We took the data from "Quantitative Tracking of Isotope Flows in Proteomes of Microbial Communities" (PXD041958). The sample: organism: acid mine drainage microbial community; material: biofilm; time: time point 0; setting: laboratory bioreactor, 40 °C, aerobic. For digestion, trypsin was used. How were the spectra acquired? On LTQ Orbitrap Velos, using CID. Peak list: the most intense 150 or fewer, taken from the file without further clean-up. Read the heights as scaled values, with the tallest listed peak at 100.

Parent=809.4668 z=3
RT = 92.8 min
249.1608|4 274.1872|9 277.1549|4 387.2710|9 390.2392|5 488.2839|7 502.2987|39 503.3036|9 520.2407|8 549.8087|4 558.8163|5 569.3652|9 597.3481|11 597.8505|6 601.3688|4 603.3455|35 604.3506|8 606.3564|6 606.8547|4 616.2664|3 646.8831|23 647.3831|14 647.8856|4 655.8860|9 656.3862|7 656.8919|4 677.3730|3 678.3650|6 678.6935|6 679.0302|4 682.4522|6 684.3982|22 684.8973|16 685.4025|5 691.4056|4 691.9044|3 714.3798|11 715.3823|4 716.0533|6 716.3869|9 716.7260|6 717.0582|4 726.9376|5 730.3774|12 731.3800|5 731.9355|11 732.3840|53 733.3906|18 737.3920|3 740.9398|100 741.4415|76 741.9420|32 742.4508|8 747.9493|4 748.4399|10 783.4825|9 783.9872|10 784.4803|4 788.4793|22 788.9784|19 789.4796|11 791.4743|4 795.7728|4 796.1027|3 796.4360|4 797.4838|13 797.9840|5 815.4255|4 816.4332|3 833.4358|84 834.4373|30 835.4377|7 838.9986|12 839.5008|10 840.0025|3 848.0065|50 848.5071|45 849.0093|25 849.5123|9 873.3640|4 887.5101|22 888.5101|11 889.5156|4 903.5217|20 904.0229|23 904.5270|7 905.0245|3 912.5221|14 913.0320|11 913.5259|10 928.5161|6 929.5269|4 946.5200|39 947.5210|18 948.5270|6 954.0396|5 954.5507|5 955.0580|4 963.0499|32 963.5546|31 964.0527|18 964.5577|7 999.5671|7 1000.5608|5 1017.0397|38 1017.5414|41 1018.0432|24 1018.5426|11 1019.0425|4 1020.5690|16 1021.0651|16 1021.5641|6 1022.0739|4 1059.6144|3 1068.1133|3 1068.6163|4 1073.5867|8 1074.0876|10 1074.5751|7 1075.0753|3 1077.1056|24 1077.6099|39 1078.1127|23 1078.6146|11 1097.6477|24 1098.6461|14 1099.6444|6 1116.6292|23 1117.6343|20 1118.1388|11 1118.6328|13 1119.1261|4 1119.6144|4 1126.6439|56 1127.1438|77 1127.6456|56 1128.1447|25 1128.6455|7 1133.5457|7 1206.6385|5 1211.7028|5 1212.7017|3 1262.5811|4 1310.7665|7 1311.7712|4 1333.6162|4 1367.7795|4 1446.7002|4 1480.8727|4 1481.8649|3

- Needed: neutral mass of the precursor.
  2425.379 Da, from (m/z − 1.00728) × 3.

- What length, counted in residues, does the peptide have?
  It contains 23 residues.

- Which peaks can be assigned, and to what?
  274.1872 -> y(2), 387.2710 -> y(3), 502.2987 -> y(4), 603.3455 -> y(5), 732.3840 -> y(6), 833.4358 -> y(7), 946.5200 -> y(8), 1116.6292 -> y(10), 558.8163 -> y(10)^2+, 569.3652 -> b(6), 682.4522 -> b(7), 1211.7028 -> b(12), 606.3564 -> b(12)^2+, 1310.7665 -> b(13), 655.8860 -> b(13)^2+, 1367.7795 -> b(14), 684.3982 -> b(14)^2+, 1480.8727 -> b(15), 740.9398 -> b(15)^2+, 797.4838 -> b(16)^2+, 848.0065 -> b(17)^2+, 912.5221 -> b(18)^2+, 963.0499 -> b(19)^2+, 1020.5690 -> b(20)^2+, 1077.1056 -> b(21)^2+, 1126.6439 -> b(22)^2+, 714.3798 -> y(6)-H2O, 815.4255 -> y(7)-H2O, 928.5161 -> y(8)-H2O, 549.8087 -> y(10)-H2O^2+, 597.3481 -> b(12)-H2O^2+, 646.8831 -> b(13)-H2O^2+, 731.9355 -> b(15)-H2O^2+, 788.4793 -> b(16)-H2O^2+, 838.9986 -> b(17)-H2O^2+, 903.5217 -> b(18)-H2O^2+, 954.0396 -> b(19)-H2O^2+, 503.3036 -> y(4) iso1, 597.8505 -> b(12)-H2O^2+ iso1, 604.3506 -> y(5) iso1, 606.8547 -> b(12)^2+ iso1, 647.3831 -> b(13)-H2O^2+ iso1, 647.8856 -> b(13)-H2O^2+ iso2, 656.3862 -> b(13)^2+ iso1, 656.8919 -> b(13)^2+ iso2, 684.8973 -> b(14)^2+ iso1, 685.4025 -> b(14)^2+ iso2, 715.3823 -> y(6)-H2O iso1, 733.3906 -> y(6) iso1, 741.4415 -> b(15)^2+ iso1, 741.9420 -> b(15)^2+ iso2, 788.9784 -> b(16)-H2O^2+ iso1, 789.4796 -> b(16)-H2O^2+ iso2, 797.9840 -> b(16)^2+ iso1, 816.4332 -> y(7)-H2O iso1, 834.4373 -> y(7) iso1, 835.4377 -> y(7) iso2, 839.5008 -> b(17)-H2O^2+ iso1, 840.0025 -> b(17)-H2O^2+ iso2, 848.5071 -> b(17)^2+ iso1, 849.0093 -> b(17)^2+ iso2, 849.5123 -> b(17)^2+ iso3, 904.0229 -> b(18)-H2O^2+ iso1, 904.5270 -> b(18)-H2O^2+ iso2, 905.0245 -> b(18)-H2O^2+ iso3, 913.0320 -> b(18)^2+ iso1, 913.5259 -> b(18)^2+ iso2, 929.5269 -> y(8)-H2O iso1, 947.5210 -> y(8) iso1, 948.5270 -> y(8) iso2, 963.5546 -> b(19)^2+ iso1, 964.0527 -> b(19)^2+ iso2, 964.5577 -> b(19)^2+ iso3, 1021.0651 -> b(20)^2+ iso1, 1021.5641 -> b(20)^2+ iso2, 1022.0739 -> b(20)^2+ iso3, 1077.6099 -> b(21)^2+ iso1, 1078.1127 -> b(21)^2+ iso2, 1078.6146 -> b(21)^2+ iso3, 1117.6343 -> y(10) iso1, 1118.6328 -> y(10) iso2, 1127.1438 -> b(22)^2+ iso1, 1127.6456 -> b(22)^2+ iso2, 1128.1447 -> b(22)^2+ iso3, 1212.7017 -> b(12) iso1, 1311.7712 -> b(13) iso1, 1481.8649 -> b(15) iso1

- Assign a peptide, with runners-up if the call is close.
  VGSLLVLQGDKTVGIITETDLVR
ID confidence: very strong, 99%

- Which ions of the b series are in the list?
  b6, b7, b12, b13, b14, b15, b16, b17, b18, b19, b20, b21 and b22.

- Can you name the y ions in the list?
  y2, y3, y4, y5, y6, y7, y8 and y10.

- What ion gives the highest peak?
  The identity of the m/z 740.9398 peak is b(15)^2+: the first 15 residues (VGSLLVLQGDKTVGI), charge 2+.